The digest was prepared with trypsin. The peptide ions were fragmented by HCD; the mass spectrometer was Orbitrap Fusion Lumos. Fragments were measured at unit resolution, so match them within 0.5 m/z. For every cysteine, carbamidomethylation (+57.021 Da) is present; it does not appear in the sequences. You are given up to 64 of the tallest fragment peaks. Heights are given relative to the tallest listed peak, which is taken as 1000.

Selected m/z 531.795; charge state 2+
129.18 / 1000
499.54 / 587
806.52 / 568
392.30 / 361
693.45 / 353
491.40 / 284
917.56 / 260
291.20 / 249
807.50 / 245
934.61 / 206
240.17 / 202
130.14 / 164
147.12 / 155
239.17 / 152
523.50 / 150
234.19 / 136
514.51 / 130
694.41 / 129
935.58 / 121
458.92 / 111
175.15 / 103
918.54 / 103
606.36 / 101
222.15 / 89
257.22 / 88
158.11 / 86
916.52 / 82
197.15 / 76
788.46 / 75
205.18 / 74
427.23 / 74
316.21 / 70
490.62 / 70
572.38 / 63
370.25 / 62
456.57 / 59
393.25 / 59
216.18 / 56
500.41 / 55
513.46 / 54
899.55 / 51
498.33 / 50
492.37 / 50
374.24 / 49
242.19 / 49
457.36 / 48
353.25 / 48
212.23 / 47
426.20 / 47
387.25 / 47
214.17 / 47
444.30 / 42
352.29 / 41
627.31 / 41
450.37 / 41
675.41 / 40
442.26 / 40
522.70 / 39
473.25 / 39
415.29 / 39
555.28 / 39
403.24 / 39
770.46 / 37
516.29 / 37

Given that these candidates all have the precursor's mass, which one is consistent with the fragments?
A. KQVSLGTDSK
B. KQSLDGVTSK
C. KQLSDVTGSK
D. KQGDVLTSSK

C, which is KQLSDVTGSK. b and y ions matched in the spectrum: 10 for A, 13 for B, 17 for C and 9 for D.

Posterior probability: 99%
Peaks accounted for: 129.18: y(1)-H2O, 147.12: y(1), 216.18: y(2)-H2O, 234.19: y(2), 239.17: b(2)-H2O, 240.17: b(2)-NH3, 257.22: b(2), 291.20: y(3), 352.29: b(3)-H2O, 353.25: b(3)-NH3, 370.25: b(3), 374.24: y(4)-H2O, 392.30: y(4), 393.25: y(4) M+1, 457.36: b(4), 458.92: b(9) 2+ or y(9)-H2O 2+, 473.25: y(5)-H2O, 491.40: y(5), 492.37: y(5) M+1, 555.28: b(5)-NH3, 572.38: b(5), 606.36: y(6), 675.41: y(7)-H2O, 693.45: y(7), 694.41: y(7) M+1, 788.46: y(8)-H2O, 806.52: y(8), 807.50: y(8) M+1, 899.55: b(9)-NH3, 916.52: b(9), 917.56: y(9)-NH3, 918.54: y(9)-NH3 M+1, 934.61: y(9), 935.58: y(9) M+1